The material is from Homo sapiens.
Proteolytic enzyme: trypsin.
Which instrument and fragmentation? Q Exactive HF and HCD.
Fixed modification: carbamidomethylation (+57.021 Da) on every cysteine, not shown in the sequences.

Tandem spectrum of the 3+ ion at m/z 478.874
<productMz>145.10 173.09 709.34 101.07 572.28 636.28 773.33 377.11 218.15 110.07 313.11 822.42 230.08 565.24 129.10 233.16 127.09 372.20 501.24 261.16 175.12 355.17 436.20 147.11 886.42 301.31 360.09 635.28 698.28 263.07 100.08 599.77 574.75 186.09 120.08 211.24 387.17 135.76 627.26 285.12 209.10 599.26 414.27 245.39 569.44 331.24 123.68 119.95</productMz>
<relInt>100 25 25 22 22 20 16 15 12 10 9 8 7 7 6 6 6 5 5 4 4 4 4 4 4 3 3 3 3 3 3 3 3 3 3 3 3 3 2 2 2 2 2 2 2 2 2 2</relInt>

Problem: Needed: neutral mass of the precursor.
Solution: Computed: 1433.600 Da. Method: (m/z − 1.00728) × 3.

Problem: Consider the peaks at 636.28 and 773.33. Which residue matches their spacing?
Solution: Spacing 137.05 -> histidine (H), residue mass 137.06.

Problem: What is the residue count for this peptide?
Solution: 12 residues in total.

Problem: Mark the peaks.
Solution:
  175.12 y1
  436.20 y3
  565.24 y4
  636.28 y5
  773.33 y6
  387.17 y6^2
  886.42 y7
  574.75 y9^2
  173.09 b2
  372.20 y3-CH4SO
  501.24 y4-CH4SO
  572.28 y5-CH4SO
  709.34 y6-CH4SO
  355.17 y6-CH4SO^2
  822.42 y7-CH4SO
  145.10 a2
  186.09 internal-AN
  209.10 internal-HA
  230.08 internal-ND
  377.11 internal-NDM(+15.99)
  110.07 imm H

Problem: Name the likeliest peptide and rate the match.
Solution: TANDM(+15.99)IHAENM(+15.99)R
Estimated confidence: 99%

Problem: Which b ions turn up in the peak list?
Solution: b2.

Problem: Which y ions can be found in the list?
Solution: y1, y3, y4, y5, y6, y7 and y9.

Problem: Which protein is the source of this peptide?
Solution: Moesin (MSN, P26038), residues 539 to 550.